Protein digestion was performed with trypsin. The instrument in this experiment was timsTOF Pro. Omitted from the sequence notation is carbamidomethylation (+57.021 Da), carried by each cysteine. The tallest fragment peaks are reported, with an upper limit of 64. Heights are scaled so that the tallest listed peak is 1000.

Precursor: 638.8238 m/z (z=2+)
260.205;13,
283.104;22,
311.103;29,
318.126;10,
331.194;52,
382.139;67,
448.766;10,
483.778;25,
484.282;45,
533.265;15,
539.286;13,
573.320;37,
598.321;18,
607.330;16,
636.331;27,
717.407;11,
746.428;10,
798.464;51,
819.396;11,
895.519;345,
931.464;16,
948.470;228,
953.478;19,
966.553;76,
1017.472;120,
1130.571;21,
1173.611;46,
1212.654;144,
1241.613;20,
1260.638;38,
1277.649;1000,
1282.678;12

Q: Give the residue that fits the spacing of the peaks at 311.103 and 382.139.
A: The difference is 71.036, which corresponds to alanine (A), residue mass 71.037.

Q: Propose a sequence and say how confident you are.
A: M(ox)YAPPKPTDIK
ID confidence: 99%

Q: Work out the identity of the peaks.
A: 283.104 a2, 311.103 b2, 382.139 b3, 483.778 y9 2+, 573.320 y5, 636.331 int(PPKPTD), 798.464 y7, 895.519 y8, 966.553 y9, 1017.472 b9

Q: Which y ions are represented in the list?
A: y5, y7, y8 and y9.

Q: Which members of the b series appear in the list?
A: b2, b3 and b9.

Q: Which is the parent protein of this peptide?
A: Flavodoxin-like domain-containing protein (PDIGIT_LOCUS4620, A0A9W4U8N4), residues 78 to 88.

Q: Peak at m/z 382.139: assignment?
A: m/z 382.139 is due to b3, that is, the first 3 residues (MYA), charge 1+.